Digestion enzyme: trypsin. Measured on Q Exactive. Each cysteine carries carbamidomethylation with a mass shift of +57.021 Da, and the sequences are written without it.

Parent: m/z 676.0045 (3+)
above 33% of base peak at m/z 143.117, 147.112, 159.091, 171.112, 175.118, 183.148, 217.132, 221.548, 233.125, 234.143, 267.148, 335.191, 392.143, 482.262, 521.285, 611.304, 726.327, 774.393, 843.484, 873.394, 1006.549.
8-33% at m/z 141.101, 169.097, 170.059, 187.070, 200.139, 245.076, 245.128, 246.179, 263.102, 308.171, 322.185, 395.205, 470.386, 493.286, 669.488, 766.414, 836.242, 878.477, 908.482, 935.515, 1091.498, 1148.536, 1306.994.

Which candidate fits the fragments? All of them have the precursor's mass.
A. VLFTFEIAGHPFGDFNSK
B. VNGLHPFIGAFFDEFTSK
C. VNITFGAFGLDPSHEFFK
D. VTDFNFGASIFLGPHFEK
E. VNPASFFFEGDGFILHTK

(B)

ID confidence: 99%
Peak identities:
  143.117 GL-28 internal
  147.112 y1
  171.112 GL internal
  217.132 PF-28 internal
  233.125 y4-17^2+
  234.143 y2
  245.076 DE internal
  245.128 PF internal
  263.102 FD internal
  308.171 GLH internal
  335.191 y3
  392.143 FDE internal
  482.262 y4
  493.286 a5
  521.285 b5
  611.304 y5
  726.327 y6
  873.394 y7
  878.477 b8
  935.515 b9
  1006.549 b10
  1091.498 y9
  1148.536 y10